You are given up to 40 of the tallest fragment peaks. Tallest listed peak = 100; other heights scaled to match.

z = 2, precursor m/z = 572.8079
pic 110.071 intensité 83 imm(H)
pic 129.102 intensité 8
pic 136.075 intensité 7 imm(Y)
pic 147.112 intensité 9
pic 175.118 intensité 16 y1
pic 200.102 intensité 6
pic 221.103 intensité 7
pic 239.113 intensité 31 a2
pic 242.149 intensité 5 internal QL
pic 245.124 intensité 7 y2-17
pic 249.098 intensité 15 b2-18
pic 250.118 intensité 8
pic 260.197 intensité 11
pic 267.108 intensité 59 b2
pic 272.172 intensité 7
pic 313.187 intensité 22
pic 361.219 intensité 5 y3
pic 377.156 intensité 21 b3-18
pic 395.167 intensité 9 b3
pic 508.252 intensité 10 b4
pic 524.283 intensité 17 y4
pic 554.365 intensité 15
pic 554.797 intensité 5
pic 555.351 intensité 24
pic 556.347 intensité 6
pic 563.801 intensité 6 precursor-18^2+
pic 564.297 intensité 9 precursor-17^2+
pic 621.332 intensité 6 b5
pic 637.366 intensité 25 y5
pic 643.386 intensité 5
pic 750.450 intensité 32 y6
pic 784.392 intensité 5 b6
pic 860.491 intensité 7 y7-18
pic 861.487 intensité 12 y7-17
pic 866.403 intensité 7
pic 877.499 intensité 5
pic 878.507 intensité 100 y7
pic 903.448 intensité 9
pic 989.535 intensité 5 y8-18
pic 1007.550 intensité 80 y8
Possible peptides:
#1 HEQLLYVSR 0.99
Mods: none
Formula: C51H81N15O15
Calculated mass: 1143.6037 Da
Precursor error: -2.1 ppm
Share of listed intensity explained: 79%
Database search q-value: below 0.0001
Taxon: Homo sapiens
Observed mass: 1143.601 Da

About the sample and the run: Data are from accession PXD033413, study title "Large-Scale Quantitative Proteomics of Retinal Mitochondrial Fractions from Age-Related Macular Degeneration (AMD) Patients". Derived from Homo sapiens. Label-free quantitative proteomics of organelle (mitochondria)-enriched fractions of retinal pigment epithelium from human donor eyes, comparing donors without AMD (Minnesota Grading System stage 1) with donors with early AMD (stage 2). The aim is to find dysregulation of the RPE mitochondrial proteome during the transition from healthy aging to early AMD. Sample details: material: retinal pigment epithelium, organelle-enriched fraction; clinical group: no AMD (Minnesota Grading System stage 1). Proteins were proteolysed with trypsin. The measurements were made on Orbitrap Fusion Lumos.